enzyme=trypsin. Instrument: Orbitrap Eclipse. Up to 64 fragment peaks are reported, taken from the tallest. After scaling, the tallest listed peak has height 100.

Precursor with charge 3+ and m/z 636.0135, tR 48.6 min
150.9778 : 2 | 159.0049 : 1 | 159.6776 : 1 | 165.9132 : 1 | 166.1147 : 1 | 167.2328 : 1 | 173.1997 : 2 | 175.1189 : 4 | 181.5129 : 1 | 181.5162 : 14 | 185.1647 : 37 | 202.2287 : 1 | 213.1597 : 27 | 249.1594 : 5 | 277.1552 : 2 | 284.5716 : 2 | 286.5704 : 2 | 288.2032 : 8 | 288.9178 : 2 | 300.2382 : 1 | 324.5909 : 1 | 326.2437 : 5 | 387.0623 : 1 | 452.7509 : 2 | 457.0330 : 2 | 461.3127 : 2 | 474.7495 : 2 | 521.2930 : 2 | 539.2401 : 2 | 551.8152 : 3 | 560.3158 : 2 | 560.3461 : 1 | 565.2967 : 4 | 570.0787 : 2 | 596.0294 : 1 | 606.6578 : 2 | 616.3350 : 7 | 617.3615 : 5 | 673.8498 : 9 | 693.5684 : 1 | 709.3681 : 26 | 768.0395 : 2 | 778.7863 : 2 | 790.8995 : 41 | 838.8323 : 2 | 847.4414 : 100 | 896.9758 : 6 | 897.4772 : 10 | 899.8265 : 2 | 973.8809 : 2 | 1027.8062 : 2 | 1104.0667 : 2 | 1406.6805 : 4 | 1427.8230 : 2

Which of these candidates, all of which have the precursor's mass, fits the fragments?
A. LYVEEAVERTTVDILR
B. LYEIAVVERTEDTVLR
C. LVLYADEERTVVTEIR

Option C.

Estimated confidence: near certain
Matched peaks:
847.4414	y14 2+
790.8995	y13 2+
185.1647	a2
213.1597	b2
709.3681	y12 2+
897.4772	y15 2+ M+1
673.8498	y11 2+
288.2032	y2
616.3350	y10 2+
896.9758	y15 2+
326.2437	b3
617.3615	y5
249.1594	LY-CO internal
565.2967	y14 3+
175.1189	y1
551.8152	y9 2+
277.1552	LY internal
560.3461	b5